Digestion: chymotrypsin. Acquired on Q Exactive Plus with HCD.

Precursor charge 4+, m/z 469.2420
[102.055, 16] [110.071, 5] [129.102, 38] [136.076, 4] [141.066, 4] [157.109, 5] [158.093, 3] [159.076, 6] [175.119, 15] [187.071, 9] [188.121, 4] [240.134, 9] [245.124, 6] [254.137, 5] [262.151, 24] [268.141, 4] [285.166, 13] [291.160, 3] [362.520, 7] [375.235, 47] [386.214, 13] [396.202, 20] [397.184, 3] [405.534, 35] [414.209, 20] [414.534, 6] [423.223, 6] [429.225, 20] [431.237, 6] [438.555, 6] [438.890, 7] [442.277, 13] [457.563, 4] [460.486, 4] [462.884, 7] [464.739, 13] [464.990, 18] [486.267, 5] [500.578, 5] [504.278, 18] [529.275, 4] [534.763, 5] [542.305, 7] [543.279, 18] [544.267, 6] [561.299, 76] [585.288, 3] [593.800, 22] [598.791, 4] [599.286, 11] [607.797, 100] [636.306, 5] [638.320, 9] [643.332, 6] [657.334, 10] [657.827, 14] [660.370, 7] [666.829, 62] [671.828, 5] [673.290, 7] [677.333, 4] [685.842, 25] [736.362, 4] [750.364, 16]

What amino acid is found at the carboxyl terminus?
R = arginine.

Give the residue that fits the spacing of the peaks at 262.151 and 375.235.
The difference is 113.084, which corresponds to leucine or isoleucine (L/I), residue mass 113.084.

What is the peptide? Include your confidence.
RQEKGGSRGEEVGELSR [very strong]

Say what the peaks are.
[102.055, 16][imm E] [110.071, 5][none] [129.102, 38][none] [136.076, 4][none] [141.066, 4][none] [157.109, 5][y1-H2O] [158.093, 3][y1-NH3] [159.076, 6][GE-CO internal] [175.119, 15][y1] [187.071, 9][GE internal] [188.121, 4][y3^2] [240.134, 9][none] [245.124, 6][y2-NH3] [254.137, 5][none] [262.151, 24][y2] [268.141, 4][b2-NH3] [285.166, 13][b2] [291.160, 3][b5-H2O^2] [362.520, 7][b10^3] [375.235, 47][y3] [386.214, 13][a3] [396.202, 20][b3-H2O] [397.184, 3][b3-NH3] [405.534, 35][b11^3] [414.209, 20][b3] [414.534, 6][none] [423.223, 6][none] [429.225, 20][none] [431.237, 6][none] [438.555, 6][b12^3] [438.890, 7][b12^3 M+1] [442.277, 13][none] [457.563, 4][b13^3] [460.486, 4][none] [462.884, 7][none] [464.739, 13][precursor-H2O^4] [464.990, 18][precursor-NH3^4] [486.267, 5][y4-H2O] [500.578, 5][b14^3] [504.278, 18][y4] [529.275, 4][none] [534.763, 5][b10-NH3^2] [542.305, 7][b4] [543.279, 18][b10^2] [544.267, 6][y5-NH3] [561.299, 76][y5] [585.288, 3][none] [593.800, 22][none] [598.791, 4][b11-H2O^2] [599.286, 11][b11-NH3^2] [607.797, 100][b11^2] [636.306, 5][none] [638.320, 9][y12^2] [643.332, 6][none] [657.334, 10][b12^2] [657.827, 14][y13-H2O^2] [660.370, 7][y6] [666.829, 62][y13^2] [671.828, 5][none] [673.290, 7][none] [677.333, 4][b13-NH3^2] [685.842, 25][b13^2] [736.362, 4][none] [750.364, 16][b14^2]